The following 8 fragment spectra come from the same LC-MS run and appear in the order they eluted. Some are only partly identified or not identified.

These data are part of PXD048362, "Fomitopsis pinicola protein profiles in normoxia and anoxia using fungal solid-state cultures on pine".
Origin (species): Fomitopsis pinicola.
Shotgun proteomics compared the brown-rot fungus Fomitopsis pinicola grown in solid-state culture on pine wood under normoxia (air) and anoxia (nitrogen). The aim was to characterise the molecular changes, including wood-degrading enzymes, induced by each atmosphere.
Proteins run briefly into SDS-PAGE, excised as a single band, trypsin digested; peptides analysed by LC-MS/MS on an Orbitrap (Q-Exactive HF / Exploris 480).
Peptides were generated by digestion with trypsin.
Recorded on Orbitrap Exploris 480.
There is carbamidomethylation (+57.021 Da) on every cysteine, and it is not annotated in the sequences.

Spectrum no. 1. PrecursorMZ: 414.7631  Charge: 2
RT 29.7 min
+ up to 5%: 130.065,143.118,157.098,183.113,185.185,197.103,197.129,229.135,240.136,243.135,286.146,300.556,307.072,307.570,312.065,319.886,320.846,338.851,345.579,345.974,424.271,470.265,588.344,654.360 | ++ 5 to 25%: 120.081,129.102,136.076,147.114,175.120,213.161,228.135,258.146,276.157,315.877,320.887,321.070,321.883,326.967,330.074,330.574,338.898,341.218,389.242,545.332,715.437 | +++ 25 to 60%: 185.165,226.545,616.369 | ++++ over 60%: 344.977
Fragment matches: y1+ +K 147.114 | y2+ +E 276.157 | y3+ +L 389.242 | y5+ +GV 545.332 | y6+ +A 616.369 | y7+ +V 715.437 | b2+ +IV 213.161 | b4+ +AG 341.218 | y1-H2O+ 129.102 | y2-H2O+ 258.146 | a2+ 185.165 | int(VAG) 228.135
Candidate peptides:
1. IVAGVLEK - 0.99
PTMs: none; Bonds covered: 7 of 7

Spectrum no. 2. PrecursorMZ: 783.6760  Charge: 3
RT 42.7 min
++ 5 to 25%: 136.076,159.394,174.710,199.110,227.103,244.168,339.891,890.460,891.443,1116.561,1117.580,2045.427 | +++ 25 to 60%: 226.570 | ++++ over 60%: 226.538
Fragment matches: y2+ +PK 244.168 | y7+ 890.460 | y9+ +PE 1116.561 | Imm-Y 136.076
Candidate peptides:
1. YADM(+15.99)DETYVEPEPEEYKPK - 0.60

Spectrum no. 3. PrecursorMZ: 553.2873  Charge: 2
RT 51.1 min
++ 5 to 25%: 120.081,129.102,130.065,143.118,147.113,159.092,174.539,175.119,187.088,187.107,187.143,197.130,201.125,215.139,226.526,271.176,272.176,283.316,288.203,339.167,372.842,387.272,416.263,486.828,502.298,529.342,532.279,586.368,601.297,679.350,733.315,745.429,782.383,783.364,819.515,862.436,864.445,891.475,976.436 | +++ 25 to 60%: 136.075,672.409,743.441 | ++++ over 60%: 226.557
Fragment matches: y1+ +R 175.119 | y2+ +L 288.203 | y3+ +Q 416.263 | y4+ +I 529.342 | y7+ +M(+15.99)SQ 891.475 | y2-NH3+ 271.176 | a2+ 187.107
Candidate peptides:
1. VDM(+15.99)SQIQLR - 0.90
PTMs: oxidation on M3; Bonds covered: 5 of 8

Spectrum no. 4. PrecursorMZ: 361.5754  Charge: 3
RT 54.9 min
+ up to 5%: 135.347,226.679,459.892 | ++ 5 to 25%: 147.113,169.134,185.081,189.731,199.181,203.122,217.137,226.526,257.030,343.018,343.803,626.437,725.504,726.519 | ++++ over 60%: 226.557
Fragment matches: y1+ +K 147.113 | y5+ 626.437 | y6+ +V 725.504 | a2+ 199.181
Candidate peptides:
1. LLMVLRPLK - 0.90
PTMs: none; Bonds covered: 3 of 8

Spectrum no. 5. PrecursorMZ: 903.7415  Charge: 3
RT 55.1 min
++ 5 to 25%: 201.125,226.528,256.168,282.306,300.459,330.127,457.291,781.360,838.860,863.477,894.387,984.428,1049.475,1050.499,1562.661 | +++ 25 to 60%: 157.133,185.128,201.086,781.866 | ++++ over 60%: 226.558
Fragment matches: y4+ 457.291 | y14++ 781.360 | y15++ +D 838.860 | y17++ +YQ 984.428 | b2+ +AL 185.128 | b3+ +A 256.168 | y16-NH3++ 894.387 | a2+ 157.133 | int(AE) 201.086 | int(AEE) 330.127 | y14++ isotope 781.866
Candidate peptides:
1. ALAEEVEYQDGPDDQGEMFQRPGK - 0.90
PTMs: none; Bonds covered: 6 of 23

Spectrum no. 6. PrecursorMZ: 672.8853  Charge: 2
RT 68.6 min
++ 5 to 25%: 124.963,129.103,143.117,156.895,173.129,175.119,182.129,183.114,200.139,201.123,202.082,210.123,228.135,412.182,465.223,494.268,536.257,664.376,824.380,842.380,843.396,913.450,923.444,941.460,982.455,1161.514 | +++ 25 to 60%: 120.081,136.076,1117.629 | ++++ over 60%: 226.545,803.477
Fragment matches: y1+ +R 175.119 | y4+ +FTA 494.268 | y7+ +PIV 803.477 | y10+ +SNL 1117.629 | b2+ +QV 228.135 | b2-H2O+ 210.123 | b4-NH3+ 412.182 | a2+ 200.139 | precursor-NH3++ 664.376 | Imm-F 120.081
Candidate peptides:
1. QVSNLPIVFTAR - 0.90
PTMs: none; Bonds covered: 4 of 11

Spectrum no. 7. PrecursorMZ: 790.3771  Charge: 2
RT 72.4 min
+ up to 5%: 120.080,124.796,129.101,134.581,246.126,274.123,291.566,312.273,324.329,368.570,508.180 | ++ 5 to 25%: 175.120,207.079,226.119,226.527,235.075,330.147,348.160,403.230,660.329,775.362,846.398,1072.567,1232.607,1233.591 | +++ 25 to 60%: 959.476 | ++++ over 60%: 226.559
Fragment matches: y1+ +R 175.120 | y3+ +ID 403.230 | y6+ +AAD 660.329 | y7+ +D 775.362 | y8+ +A 846.398 | y9+ +L 959.476 | y10+ +I 1072.567 | y11+ +C 1232.607 | b2+ +M(+15.99)S 235.075 | b3+ +I 348.160 | b3-H2O+ 330.147 | a2+ 207.079 | int(IC-CO) 246.126 | int(IC) 274.123
Candidate peptides:
1. M(+15.99)SICILADAADIDR - 0.99
PTMs: oxidation on M1; Bonds covered: 9 of 13

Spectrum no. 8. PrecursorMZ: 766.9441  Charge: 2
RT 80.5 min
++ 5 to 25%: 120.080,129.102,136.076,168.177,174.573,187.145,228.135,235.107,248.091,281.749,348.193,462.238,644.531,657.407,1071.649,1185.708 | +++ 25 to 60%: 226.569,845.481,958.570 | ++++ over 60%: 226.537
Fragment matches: y6+ 657.407 | y8+ +ST 845.481 | y9+ +I 958.570 | y10+ +L 1071.649 | y11+ +N 1185.708 | b2+ +YA 235.107 | b3+ +L 348.193 | b4+ +N 462.238 | int(LN) 228.135 | Imm-Y 136.076
Candidate peptides:
1. YALNLISTAQVIAR - 0.90
PTMs: none; Bonds covered: 6 of 13